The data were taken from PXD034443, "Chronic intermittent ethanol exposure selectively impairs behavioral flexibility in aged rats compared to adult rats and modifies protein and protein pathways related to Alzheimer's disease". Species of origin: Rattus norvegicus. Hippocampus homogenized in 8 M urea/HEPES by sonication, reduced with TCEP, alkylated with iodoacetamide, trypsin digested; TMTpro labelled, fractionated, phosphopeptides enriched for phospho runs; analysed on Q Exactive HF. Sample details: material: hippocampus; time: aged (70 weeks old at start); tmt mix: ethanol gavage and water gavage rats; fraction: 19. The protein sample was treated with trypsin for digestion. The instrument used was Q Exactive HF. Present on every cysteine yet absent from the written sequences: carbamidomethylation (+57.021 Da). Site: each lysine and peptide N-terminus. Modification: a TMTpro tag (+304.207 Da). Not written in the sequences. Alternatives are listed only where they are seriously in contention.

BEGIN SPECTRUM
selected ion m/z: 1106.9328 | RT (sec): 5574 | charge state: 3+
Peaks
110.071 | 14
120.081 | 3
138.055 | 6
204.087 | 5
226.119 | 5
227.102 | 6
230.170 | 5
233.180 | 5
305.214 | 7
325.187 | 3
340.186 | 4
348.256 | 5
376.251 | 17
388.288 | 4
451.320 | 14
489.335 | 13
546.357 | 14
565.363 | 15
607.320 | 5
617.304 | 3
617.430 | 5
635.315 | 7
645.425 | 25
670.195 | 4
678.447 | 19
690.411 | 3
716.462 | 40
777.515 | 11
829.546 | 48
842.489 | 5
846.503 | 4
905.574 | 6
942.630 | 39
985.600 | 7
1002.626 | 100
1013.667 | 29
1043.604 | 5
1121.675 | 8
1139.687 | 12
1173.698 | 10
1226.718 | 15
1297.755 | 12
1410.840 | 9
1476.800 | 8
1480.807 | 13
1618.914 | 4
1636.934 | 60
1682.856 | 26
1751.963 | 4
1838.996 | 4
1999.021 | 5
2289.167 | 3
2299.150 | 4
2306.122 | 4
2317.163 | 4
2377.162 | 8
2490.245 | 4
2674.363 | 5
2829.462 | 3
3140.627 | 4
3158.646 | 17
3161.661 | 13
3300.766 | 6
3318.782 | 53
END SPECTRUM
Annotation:
451.320: y1 +K
565.363: y2 +N
678.447: y3 +L
777.515: y4 +V
905.574: y5 +Q
1002.626: y6 +P
1139.687: y7 +H
1226.718: y8 +S
1297.755: y9 +A
1410.840: y10 +L
1636.934: y12 +PE
1751.963: y13 +D
1838.996: y14 +S
1999.021: y15 +C
2306.122: y17 +CF
2377.162: y18 +A
2490.245: y19 +L
2674.363: y21 +AL
376.251: b1 +A
489.335: b2 +L
546.357: b3 +G
645.425: b4 +V
716.462: b5 +A
829.546: b6 +L
942.630: b7 +L
1013.667: b8 +A
1173.698: b9 +C
1480.807: b11 +FC
1682.856: b13 +SD
2317.163: b19
985.600: y6-NH3
1618.914: y12-H2O
2299.150: b19-H2O
348.256: a1
617.430: a4
2289.167: a19
3318.782: p
226.119: internal-PQ
227.102: internal-PE
325.187: internal-PQV
340.186: internal-PEL
635.315: internal-PELASH
110.071: immonium H
120.081: immonium F
305.214: intact tag
Best match: ALGVALLACFCSDPELASHPQVLNK
Confidence: almost certain, 99%
Modified residues: only the fixed ones
Precursor error: +0.1 ppm
Intensity explained: 86%
Bonds covered: 23 of 24
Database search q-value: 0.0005
Protein match: Neurochondrin (Ncdn, O35095)
Protein positions: 105-129
Protein's organism: Rattus norvegicus
Precursor neutral mass: 3317.777 Da
Stretches of unproven order: P14-E15